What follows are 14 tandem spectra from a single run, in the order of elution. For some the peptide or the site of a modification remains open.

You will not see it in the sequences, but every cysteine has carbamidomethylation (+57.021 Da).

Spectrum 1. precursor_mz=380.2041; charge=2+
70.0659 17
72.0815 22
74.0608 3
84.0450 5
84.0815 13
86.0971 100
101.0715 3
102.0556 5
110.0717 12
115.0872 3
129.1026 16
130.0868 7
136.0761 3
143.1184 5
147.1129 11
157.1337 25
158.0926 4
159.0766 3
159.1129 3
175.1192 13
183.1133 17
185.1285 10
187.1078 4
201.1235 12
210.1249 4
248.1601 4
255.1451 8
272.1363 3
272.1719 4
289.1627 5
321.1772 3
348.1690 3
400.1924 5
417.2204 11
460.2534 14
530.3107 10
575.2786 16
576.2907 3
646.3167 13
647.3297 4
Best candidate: LADTSPR - probable, 90%
Peak identities:
86.0971 → immonium L/I
157.1337 → a2
70.0659 → immonium P
575.2786 → y5
460.2534 → y4
175.1192 → y1
646.3167 → y6
185.1285 → b2
255.1451 → y2-NH3
158.0926 → y1-NH3
272.1719 → y2
74.0608 → immonium T

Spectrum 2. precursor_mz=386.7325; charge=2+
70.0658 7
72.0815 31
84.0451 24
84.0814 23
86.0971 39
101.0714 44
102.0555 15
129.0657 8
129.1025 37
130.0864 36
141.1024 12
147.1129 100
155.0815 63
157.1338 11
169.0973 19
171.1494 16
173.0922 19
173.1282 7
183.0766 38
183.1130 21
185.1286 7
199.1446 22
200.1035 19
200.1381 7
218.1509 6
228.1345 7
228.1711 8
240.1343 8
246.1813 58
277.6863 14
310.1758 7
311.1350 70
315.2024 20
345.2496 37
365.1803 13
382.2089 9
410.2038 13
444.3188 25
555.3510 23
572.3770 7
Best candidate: EAQVVVK - probable, 95%
Peak identities:
147.1129 → y1
311.1350 → b3-H2O
246.1813 → y2
101.0714 → immonium Q
183.0766 → b2-H2O
129.1025 → y1-H2O
345.2496 → y3
130.0864 → y1-NH3
72.0815 → immonium V
444.3188 → y4
84.0451 → immonium E-H2O
555.3510 → y5-NH3
84.0814 → immonium K-NH3
199.1446 → VV internal
200.1035 → AQ internal
173.0922 → a2
171.1494 → VV-CO internal
102.0555 → a1
410.2038 → b4-H2O
228.1711 → y2-H2O
228.1345 → QV internal
572.3770 → y5
200.1381 → QV-CO internal

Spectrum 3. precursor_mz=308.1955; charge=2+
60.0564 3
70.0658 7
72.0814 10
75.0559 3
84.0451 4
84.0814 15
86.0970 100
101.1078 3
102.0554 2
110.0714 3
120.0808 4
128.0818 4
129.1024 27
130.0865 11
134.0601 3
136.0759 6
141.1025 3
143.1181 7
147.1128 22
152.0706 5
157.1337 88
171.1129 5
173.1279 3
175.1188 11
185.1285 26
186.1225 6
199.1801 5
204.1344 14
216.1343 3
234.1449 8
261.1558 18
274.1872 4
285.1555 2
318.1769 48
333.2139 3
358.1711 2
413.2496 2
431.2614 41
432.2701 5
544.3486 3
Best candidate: ALLGGGK - probable, 95%
Peak identities:
86.0970 → immonium L/I
157.1337 → a2
318.1769 → y4
431.2614 → y5
129.1024 → y1-H2O
185.1285 → b2
147.1128 → y1
261.1558 → y3
84.0814 → immonium K-NH3
204.1344 → y2
130.0865 → y1-NH3
143.1181 → LG-CO internal
186.1225 → y2-H2O
171.1129 → LG internal
101.1078 → immonium K
544.3486 → y6
216.1343 → y5^2+
285.1555 → LGGG internal

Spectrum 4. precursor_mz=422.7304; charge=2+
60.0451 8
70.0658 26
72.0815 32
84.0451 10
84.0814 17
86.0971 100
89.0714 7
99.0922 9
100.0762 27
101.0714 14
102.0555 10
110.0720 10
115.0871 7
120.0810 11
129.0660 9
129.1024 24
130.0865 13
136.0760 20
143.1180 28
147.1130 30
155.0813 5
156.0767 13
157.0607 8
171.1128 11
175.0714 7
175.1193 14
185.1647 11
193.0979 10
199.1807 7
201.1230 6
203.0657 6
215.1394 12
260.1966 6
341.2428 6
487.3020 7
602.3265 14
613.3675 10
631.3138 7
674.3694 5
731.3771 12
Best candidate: LEDAQLR - likely, 80%
Peak identities:
86.0971 → immonium L/I
101.0714 → immonium Q
602.3265 → y5
175.1193 → y1
731.3771 → y6
215.1394 → a2
84.0451 → immonium E-H2O
102.0555 → immonium E
487.3020 → y4

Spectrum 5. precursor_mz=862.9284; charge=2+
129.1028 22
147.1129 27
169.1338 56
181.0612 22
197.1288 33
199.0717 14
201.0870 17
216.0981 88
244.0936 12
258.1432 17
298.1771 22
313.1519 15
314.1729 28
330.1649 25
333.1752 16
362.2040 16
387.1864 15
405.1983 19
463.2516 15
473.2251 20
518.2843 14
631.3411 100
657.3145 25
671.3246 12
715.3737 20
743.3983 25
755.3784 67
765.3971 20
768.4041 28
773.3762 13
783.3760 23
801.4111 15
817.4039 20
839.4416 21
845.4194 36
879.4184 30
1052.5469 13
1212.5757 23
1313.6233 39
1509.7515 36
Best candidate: no peptide assigned

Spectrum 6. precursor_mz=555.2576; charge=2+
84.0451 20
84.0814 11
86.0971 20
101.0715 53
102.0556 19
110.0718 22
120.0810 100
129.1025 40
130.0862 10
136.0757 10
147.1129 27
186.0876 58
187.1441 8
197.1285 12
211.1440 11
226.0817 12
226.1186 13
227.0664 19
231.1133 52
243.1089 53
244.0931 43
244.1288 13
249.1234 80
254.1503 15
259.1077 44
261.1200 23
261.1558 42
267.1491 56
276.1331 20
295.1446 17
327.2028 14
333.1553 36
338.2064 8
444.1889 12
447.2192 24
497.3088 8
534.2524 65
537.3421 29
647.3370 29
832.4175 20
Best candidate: unknown

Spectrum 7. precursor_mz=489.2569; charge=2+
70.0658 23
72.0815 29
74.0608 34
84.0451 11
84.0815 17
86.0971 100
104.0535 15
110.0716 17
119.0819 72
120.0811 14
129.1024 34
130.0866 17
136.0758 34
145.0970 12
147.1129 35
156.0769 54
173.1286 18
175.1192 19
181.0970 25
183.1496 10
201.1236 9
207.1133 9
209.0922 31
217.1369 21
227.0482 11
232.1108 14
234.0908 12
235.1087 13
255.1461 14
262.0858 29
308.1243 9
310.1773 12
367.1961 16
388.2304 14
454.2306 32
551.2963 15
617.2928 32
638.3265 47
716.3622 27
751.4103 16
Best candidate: unknown

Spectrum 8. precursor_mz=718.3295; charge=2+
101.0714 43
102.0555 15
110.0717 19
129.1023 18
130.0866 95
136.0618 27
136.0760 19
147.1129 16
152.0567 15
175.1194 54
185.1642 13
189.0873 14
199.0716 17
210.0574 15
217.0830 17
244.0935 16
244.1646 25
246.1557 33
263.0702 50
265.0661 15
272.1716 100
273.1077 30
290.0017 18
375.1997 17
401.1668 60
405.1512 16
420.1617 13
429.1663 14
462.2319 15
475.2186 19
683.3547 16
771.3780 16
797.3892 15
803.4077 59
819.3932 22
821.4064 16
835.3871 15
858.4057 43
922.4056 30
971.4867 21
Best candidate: none found

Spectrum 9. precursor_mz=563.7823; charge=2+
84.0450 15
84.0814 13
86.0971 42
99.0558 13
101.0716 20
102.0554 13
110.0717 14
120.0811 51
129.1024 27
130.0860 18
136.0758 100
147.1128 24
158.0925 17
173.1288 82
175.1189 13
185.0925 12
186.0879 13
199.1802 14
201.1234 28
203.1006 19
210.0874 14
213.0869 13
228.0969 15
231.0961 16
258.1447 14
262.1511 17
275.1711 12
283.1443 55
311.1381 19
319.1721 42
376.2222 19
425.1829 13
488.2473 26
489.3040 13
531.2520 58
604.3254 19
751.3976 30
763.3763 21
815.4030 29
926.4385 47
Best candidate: TVYFQPESR - likely, 80%
Peak identities:
136.0758 → immonium Y
173.1288 → a2
120.0811 → immonium F
926.4385 → y7
201.1234 → b2
488.2473 → y4
763.3763 → y6
101.0716 → immonium Q
158.0925 → y1-NH3
262.1511 → y2
84.0450 → immonium E-H2O
102.0554 → immonium E
175.1189 → y1

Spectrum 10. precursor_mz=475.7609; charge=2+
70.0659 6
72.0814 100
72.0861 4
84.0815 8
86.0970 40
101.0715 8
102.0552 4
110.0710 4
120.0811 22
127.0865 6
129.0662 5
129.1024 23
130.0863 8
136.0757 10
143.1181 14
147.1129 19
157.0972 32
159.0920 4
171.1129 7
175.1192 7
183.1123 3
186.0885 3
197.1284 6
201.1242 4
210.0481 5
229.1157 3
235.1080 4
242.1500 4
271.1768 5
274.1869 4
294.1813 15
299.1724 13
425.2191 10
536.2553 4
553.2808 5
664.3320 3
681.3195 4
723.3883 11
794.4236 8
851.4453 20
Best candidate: unassigned

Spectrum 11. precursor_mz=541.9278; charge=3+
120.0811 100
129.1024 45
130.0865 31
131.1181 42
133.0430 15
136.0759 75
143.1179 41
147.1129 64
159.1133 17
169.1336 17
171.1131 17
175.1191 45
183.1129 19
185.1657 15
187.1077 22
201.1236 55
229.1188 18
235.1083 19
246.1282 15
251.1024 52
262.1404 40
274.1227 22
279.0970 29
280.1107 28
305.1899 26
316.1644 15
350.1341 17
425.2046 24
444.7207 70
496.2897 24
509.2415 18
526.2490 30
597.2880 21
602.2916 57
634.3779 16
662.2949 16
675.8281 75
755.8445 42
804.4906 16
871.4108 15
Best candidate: unknown

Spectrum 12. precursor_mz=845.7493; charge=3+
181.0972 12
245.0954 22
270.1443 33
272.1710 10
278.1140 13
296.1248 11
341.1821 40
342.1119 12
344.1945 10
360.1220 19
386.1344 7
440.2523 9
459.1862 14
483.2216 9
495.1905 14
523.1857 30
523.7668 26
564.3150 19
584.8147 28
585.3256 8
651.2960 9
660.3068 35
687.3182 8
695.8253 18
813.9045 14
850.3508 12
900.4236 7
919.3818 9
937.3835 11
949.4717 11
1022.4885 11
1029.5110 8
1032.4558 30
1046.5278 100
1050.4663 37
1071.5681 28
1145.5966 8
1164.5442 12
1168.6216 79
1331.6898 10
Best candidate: not identified
Some peaks fit a peptide that may have been co-isolated: M[+15.9949]PDYPPEVQQLTEK (2+), giving b2 245.0954, b3 360.1220, b4 523.1857, y9 1071.5681, y10 1168.6216, y11 1331.6898

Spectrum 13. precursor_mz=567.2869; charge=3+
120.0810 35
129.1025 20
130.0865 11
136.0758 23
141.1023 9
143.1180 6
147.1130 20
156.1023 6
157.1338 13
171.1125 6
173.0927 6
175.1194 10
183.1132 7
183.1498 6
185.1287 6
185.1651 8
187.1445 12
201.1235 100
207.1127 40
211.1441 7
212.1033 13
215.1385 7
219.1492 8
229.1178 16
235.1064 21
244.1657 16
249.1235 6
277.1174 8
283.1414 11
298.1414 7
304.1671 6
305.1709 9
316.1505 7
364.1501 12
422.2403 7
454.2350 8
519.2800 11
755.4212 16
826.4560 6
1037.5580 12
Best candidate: unidentified

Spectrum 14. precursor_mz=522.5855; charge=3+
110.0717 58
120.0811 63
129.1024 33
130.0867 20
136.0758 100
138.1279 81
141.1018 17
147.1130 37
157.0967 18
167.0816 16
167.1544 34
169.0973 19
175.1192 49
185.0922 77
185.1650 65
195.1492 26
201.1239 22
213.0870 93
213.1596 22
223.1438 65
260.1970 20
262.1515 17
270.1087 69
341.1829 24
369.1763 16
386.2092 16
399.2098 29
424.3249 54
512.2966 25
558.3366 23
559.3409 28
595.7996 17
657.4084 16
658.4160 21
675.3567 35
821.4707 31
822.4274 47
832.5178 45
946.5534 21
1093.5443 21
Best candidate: unidentified

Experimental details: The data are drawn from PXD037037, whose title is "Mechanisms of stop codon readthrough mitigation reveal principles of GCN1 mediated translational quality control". The study covers Caenorhabditis elegans and Homo sapiens. Peptides were generated by digestion with trypsin. Instrument used: Q Exactive HF. Fragmentation used: HCD.